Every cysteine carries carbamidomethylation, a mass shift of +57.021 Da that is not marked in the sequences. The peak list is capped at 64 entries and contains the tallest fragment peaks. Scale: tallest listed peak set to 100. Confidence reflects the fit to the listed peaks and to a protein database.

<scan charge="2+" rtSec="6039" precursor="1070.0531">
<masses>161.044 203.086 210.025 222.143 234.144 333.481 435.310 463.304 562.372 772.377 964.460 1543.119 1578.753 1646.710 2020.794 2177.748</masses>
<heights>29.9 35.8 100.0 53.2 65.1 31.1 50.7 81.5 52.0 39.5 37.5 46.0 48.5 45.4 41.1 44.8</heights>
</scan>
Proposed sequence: VLLHVSTSKETLFDYGDSK (prob. 0.60); anything else (prob. 0.40)
Peak assignments:
| m/z | ion |
|---|---|
| 234.144 | y2 |
| 463.304 | b4 |
| 562.372 | b5 |
| 435.310 | a4 |

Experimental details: The study covers Leishmania tarentolae and Trypanosoma cruzi cruzi. Proteins precipitated in cold ammonium acetate/methanol, digested with trypsin, analysed by nanoLC-MS/MS on a Q Exactive Plus with EASY-nanoLC 1000, label-free. The protease here was trypsin.